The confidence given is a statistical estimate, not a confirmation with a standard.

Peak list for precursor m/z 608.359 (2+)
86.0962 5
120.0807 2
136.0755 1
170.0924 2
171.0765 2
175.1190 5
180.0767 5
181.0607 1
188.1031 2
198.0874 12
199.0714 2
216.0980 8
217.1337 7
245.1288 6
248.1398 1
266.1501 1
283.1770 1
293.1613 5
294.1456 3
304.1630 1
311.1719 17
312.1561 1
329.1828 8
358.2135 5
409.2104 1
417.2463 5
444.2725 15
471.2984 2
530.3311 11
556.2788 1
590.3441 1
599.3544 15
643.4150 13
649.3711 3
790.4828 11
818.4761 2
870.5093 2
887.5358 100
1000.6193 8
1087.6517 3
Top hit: QSIPFIILER (0.99)
Modifications: none | Chemical formula: C57H94N14O15 | Calculated monoisotopic mass: 1214.7023 Da | Protein: indole-3-pyruvate monooxygenase (KIW84_031067, A0A9D5AZU3) | Location: 37-46 | Protein's organism: Pisum sativum | Measured neutral mass: 1214.703 Da | Residues the ladder does not order: none
Peak annotations: 86.10: imm L/I | 120.08: imm F | 175.12: y1 | 188.10: a2 | 198.09: b2-H2O | 199.07: b2-NH3 | 216.10: b2 | 217.13: PF-CO internal | 245.13: PF internal | 304.16: y2 | 311.17: b3-H2O | 312.16: b3-NH3 | 329.18: b3 | 358.21: IPF internal | 409.21: b4-NH3 | 417.25: y3 | 444.27: y7 2+ | 471.30: IPFI internal | 530.33: y4 | 556.28: b5-NH3 | 599.35: precursor-H2O 2+ | 643.42: y5 | 790.48: y6 | 870.51: y7-NH3 | 887.54: y7 | 1000.62: y8 | 1087.65: y9

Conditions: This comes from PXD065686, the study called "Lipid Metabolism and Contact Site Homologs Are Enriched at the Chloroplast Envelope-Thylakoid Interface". Material from Lathyrus oleraceus was analysed. Sample details: material: chloroplast membrane fraction; extract: sucrose gradient membrane fraction, in-gel tryptic digest. Proteolysis: trypsin. For these measurements the instrument was Orbitrap Eclipse.